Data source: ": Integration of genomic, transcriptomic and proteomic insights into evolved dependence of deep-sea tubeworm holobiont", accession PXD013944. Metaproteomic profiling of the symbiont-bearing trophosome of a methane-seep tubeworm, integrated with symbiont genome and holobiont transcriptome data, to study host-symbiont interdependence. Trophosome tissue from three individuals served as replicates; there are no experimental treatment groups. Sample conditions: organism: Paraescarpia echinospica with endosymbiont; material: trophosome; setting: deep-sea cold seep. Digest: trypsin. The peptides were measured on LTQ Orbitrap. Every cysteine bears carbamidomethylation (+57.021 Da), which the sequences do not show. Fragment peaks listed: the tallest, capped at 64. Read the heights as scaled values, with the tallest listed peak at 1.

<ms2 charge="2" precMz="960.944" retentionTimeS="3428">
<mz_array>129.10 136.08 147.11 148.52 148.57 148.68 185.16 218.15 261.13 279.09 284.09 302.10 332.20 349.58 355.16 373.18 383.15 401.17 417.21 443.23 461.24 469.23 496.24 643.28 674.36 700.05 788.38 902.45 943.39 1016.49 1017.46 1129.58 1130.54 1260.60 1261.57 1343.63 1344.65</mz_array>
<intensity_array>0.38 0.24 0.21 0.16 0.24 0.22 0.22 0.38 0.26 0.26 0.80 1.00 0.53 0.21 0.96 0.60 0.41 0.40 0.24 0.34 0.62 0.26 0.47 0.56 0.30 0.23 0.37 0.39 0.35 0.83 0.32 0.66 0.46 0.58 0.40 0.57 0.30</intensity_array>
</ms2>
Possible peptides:
1) EGDVIM[Oxidation]MLNNNNVENAK | 0.98
PTMs: oxidation on M6
Formula: C77H129N23O30S2
Observed mass: 1919.873 Da
Order not fixed by the main ion series: E1-D3, I5-M6, N12-V13
Peak annotations: y1-18 at 129.10, y1 at 147.11, y2 at 218.15, internal M[Oxidation]M at 279.09, b3-18 at 284.09, b3 at 302.10, y3 at 332.20, a4 at 373.18, b4-18 at 383.15, b4 at 401.17, y4-18 at 443.23, y4 at 461.24, b5-18 at 496.24, b6-18 at 643.28, y6 at 674.36, y7 at 788.38, y8 at 902.45, y9 at 1016.49, y10 at 1129.58, y11 at 1260.60